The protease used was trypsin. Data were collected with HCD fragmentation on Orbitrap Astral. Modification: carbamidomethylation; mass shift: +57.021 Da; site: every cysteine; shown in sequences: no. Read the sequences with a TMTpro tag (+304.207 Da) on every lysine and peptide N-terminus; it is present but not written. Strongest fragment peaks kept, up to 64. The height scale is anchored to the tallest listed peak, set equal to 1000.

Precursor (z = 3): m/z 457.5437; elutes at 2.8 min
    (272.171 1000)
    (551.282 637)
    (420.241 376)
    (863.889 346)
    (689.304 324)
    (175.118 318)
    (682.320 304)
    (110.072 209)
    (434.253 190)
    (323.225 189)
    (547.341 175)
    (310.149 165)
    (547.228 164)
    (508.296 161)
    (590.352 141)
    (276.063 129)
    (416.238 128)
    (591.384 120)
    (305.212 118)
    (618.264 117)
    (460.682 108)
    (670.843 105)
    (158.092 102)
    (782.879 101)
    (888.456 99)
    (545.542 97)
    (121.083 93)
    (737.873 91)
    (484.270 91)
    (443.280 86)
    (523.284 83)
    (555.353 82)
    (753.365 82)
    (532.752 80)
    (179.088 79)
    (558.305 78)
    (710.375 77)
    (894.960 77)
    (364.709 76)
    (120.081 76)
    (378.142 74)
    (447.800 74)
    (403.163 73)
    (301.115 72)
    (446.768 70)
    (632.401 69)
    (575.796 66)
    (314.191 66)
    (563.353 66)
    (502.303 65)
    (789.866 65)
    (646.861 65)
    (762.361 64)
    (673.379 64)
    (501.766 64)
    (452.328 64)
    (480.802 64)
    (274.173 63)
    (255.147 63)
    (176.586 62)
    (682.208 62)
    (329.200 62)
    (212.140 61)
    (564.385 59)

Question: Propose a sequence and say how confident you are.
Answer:
- N[Deamidated]MMAACDPR, high, 99%

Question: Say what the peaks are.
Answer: 158.092: y1-NH3, 175.118: y1, 255.147: y2-NH3, 272.171: y2, 276.063: internal-CD, 305.212: tag ion, 420.241: b1, 523.284: a2, 547.228: y4, 551.282: b2, 618.264: y5, 682.320: b3, 689.304: y6, 753.365: b4